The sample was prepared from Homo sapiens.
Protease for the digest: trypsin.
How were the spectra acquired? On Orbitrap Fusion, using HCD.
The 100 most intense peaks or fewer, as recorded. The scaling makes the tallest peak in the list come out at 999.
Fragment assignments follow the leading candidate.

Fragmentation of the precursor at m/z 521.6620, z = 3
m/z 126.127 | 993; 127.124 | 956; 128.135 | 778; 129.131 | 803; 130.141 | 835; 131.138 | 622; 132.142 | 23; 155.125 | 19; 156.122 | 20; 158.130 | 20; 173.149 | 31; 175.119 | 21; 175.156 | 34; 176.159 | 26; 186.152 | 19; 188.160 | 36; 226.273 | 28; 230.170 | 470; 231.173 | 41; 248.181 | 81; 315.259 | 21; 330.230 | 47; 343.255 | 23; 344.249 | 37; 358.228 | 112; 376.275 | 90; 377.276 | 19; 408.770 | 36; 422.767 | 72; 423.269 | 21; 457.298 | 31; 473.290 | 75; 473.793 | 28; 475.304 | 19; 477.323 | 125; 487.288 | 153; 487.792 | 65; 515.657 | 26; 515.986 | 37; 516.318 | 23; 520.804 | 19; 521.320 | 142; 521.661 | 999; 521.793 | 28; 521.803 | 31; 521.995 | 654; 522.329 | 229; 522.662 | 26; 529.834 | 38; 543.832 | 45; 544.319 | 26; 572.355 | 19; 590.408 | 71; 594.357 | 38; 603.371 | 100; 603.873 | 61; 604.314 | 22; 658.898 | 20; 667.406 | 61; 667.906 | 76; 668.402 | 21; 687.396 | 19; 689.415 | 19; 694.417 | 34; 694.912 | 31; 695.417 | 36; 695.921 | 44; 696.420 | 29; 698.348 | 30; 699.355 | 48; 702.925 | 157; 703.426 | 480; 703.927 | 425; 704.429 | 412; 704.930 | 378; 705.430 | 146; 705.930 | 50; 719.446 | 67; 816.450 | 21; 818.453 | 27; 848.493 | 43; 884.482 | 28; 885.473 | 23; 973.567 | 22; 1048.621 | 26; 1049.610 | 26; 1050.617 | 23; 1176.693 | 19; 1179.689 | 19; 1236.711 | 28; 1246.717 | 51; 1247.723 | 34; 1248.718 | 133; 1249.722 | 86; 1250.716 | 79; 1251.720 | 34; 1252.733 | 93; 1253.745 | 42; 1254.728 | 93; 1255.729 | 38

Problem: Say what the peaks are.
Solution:
ion	m/z
y1	376.275
y2	477.323
y3	590.408
y4	719.446
y5	848.493
y6^2	603.371
b1	358.228
b3^2	422.767
b4	973.567
b4^2	487.288
b5^2	543.832
b6^2	594.357
a1	330.230
p-H2O^3	515.657
p-NH3^3	515.986
p^3	521.661
whole tag	230.170
reporter ion	126.127
reporter ion	127.124
reporter ion	128.135
reporter ion	129.131
reporter ion	130.141
reporter ion	131.138
reporter ion 13C	132.142
whole tag 13C	231.173
y1 13C	377.276
b3^2 13C	423.269
b4^2 13C	487.792
p-NH3^3 13C	516.318
p^3 13C	521.995
p^3 13C2	522.329
p^3 13C3	522.662
y6^2 13C	603.873

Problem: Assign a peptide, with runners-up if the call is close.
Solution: [TMT6plex]-QK[TMT6plex]EEITK[TMT6plex]
Match probability: 0.90
Other candidates: nothing close

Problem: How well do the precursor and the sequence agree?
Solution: The m/z calculates to 521.6622, so the error is -0.4 ppm.

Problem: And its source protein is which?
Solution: Coiled-coil domain-containing protein 22 (CCDC22, O60826), residues 507 to 513.

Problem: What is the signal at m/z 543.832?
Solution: m/z 543.832 corresponds to b5^2, i.e. the first 5 residues (QKEEI), charge 2+.

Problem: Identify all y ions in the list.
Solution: y1, y2, y3, y4, y5 and y6.